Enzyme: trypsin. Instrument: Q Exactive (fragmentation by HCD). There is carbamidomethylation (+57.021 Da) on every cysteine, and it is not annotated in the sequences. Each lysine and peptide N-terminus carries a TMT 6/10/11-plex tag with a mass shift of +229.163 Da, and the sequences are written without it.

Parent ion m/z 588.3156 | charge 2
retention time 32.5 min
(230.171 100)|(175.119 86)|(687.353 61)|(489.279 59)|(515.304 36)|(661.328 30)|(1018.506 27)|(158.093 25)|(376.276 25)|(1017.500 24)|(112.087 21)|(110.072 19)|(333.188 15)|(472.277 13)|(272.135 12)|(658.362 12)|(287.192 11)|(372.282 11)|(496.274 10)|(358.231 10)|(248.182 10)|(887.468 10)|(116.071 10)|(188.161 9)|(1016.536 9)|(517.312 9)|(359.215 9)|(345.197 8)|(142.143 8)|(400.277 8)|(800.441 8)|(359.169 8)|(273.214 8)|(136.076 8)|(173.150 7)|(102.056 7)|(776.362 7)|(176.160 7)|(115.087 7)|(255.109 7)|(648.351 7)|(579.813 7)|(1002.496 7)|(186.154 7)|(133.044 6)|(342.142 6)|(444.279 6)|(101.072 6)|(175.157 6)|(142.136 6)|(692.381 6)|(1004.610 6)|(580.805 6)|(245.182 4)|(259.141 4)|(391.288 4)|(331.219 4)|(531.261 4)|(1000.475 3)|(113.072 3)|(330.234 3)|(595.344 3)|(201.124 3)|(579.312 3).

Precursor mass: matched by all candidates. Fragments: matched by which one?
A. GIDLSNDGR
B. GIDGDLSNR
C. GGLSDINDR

The answer is B. Ion types: b and y; matched: 6 for A, 10 for B and 3 for C.

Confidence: confident, 99%
Ion assignments: 175.119 -> y(1); 489.279 -> y(4); 661.328 -> y(6); 776.362 -> y(7); 287.192 -> b(1); 400.277 -> b(2); 515.304 -> b(3); 687.353 -> b(5); 800.441 -> b(6); 887.468 -> b(7); 158.093 -> y(1)-NH3; 272.135 -> y(2)-NH3; 359.169 -> y(3)-NH3; 372.282 -> a(2); 579.312 -> parent-H2O^2; 201.124 -> LS internal; 112.087 -> imm(R-NH3); 230.171 -> tag ion